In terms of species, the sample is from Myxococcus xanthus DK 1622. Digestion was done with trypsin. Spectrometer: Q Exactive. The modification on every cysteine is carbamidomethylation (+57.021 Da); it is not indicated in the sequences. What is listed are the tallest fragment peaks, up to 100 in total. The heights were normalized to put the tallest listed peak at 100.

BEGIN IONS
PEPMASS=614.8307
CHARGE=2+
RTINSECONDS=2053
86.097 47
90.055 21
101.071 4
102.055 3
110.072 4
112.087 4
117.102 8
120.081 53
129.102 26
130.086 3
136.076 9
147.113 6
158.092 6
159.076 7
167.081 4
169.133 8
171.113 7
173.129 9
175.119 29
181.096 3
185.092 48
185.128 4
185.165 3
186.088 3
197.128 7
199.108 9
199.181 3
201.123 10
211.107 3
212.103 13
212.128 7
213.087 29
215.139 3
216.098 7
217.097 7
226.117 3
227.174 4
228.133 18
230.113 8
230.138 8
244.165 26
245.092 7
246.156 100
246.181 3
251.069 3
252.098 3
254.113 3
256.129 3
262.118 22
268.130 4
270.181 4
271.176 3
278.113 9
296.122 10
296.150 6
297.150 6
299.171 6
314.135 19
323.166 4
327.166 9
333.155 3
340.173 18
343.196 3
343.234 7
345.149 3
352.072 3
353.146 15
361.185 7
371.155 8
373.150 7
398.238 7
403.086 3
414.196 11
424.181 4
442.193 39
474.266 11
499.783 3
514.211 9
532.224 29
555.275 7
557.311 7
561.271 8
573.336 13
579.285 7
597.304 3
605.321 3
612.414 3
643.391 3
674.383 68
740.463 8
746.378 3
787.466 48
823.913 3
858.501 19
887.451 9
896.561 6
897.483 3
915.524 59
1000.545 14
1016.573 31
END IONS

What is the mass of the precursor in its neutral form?
Applying (m/z − 1.00728) × 2 yields 1227.647 Da.

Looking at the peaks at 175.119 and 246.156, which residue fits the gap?
The peaks are 71.037 apart, matching alanine (A) with residue mass 71.037.

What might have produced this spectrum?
{"DPTGAITVIDAR": 0.99}

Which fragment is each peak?
86.097 is immonium L/I, 112.087 is immonium R-NH3, 158.092 is y1-NH3, 159.076 is TG internal, 171.113 is PT-CO internal, 173.129 is TV-CO internal, 175.119 is y1, 181.096 is PT-H2O internal, 185.092 is a2, 185.128 is AI internal, 197.128 is IT-H2O internal, 199.108 is PT internal, 201.123 is TV internal, 212.103 is TGA-H2O internal, 213.087 is b2, 215.139 is IT internal, 230.113 is TGA internal, 246.156 is y2, 256.129 is PTG internal, 296.122 is b3-H2O, 314.135 is b3, 327.166 is PTGA internal, 343.196 is TGAI internal, 353.146 is b4-H2O, 361.185 is y3, 371.155 is b4, 414.196 is a5, 424.181 is b5-H2O, 442.193 is b5, 474.266 is y4, 499.783 is y10-H2O^2, 555.275 is b6, 557.311 is y11^2, 573.336 is y5, 674.383 is y6, 787.466 is y7, 858.501 is y8, 915.524 is y9, 1016.573 is y10

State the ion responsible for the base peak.
For m/z 246.156, the assignment is y2: the last 2 residues (AR), charge 1+.

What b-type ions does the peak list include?
b2, b3, b4, b5 and b6.

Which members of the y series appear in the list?
y1, y2, y3, y4, y5, y6, y7, y8, y9, y10 and y11.